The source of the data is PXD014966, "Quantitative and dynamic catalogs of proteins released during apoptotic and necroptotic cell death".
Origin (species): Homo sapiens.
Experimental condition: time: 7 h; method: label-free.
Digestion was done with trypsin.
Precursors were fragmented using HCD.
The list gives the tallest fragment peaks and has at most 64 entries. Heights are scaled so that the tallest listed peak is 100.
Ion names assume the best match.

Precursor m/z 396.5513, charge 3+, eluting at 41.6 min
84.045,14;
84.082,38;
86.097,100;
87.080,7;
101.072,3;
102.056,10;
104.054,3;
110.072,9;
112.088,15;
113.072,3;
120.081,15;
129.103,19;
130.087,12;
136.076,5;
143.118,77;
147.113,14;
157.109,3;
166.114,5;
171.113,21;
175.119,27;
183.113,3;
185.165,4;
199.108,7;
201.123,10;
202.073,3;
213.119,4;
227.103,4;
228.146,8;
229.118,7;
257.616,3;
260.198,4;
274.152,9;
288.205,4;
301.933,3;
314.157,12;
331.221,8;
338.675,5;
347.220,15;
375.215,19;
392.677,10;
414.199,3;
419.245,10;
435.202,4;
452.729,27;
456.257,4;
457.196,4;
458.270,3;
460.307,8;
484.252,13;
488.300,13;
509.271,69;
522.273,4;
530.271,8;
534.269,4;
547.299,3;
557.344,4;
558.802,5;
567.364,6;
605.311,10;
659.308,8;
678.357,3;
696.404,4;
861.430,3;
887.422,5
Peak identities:
175.119 → y1
331.221 → y2
166.114 → y2++
547.299 → y4
274.152 → y4++
338.675 → y5++
452.729 → y7++
509.271 → y8++
558.802 → y9++
171.113 → b2
157.109 → y1-H2O
530.271 → y4-NH3
659.308 → y5-NH3
887.422 → y7-NH3
143.118 → a2
201.123 → internal-LD-CO
229.118 → internal-LD
84.045 → Imm-E-H2O
86.097 → Imm-L/I
102.056 → Imm-E
112.088 → Imm-R-NH3
Possible identities:
- AVLDLESERR (confident, 99%)
Modifications: none
Explained intensity: 57%
Bonds covered: 7 of 9
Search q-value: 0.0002
Protein: Helicase-like transcription factor (HLTF, Q14527)
Protein positions: 572-581
Observed mass: 1186.632 Da